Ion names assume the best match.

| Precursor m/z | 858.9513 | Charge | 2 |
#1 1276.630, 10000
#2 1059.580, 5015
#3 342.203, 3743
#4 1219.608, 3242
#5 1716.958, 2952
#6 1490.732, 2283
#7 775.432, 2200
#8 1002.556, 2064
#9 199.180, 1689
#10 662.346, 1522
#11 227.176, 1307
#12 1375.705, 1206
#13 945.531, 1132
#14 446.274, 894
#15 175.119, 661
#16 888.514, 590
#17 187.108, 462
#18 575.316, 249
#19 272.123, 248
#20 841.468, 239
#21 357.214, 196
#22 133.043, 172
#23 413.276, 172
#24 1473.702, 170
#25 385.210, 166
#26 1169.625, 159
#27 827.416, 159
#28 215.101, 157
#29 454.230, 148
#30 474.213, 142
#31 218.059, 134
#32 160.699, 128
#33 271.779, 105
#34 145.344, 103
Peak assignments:
ion	m/z
immonium C(cam)	133.043
y1	175.119
internal DV-28	187.108
a2	199.180
internal DV	215.101
internal GC(+57.02)	218.059
b2	227.176
internal DVG	272.123
b3	342.203
internal LDVG	385.210
y4	446.274
y5	575.316
y6	662.346
y7	775.432
y8	888.514
y9	945.531
y10	1002.556
y11	1059.580
y12	1219.608
y13	1276.630
y14	1375.705
y15-17	1473.702
y15	1490.732
Suggested sequence: ILDVGC(+57.02)GGGILSESLAR
Assignment confidence: 99%
Mods: carbamidomethylation on C6; Formula: C72H125N21O25S; Theoretical neutral mass: 1715.8876 Da; Bonds covered: 13 of 16; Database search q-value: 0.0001; Taxon: Trichoplusia ni; Residues the ladder does not order: S14-A16

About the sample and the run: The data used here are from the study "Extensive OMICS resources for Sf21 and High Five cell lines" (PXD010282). Species listed for the study: Spodoptera frugiperda and Trichoplusia ni. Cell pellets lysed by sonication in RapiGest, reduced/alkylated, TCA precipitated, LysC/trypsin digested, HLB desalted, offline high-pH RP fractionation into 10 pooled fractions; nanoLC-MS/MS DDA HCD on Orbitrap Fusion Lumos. Conditions of this sample: strain: High Five; material: cells; extract: tryptic peptides, high pH reversed-phase prefractionated; method: MaxQuant Andromeda peak list, HCD FTMS. enzyme=trypsin. Where isotope peaks gave a fragment's charge, it was converted to its singly charged m/z.